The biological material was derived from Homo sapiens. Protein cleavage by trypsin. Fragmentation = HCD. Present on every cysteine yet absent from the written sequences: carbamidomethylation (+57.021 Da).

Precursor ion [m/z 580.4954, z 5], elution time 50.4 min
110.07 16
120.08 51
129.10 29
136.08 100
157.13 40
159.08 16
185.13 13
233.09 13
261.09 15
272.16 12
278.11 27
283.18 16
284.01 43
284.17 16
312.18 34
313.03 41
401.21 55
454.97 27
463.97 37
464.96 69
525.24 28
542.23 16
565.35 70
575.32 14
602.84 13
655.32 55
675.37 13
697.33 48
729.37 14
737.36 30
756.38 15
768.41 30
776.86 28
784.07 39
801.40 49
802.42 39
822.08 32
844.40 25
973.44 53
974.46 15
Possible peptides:
#1 TGLYNYYDDEKEKLQIVEMPLAHK picked at isotope +1 - possible, 60%
Interpreted peaks: y2 +HK (284.17); y5 +PLA (565.35); y5 2+ (283.18); b2 +TG (159.08); b3 +L (272.16); y1-H2O (129.10); immonium H (110.07); immonium Y (136.08)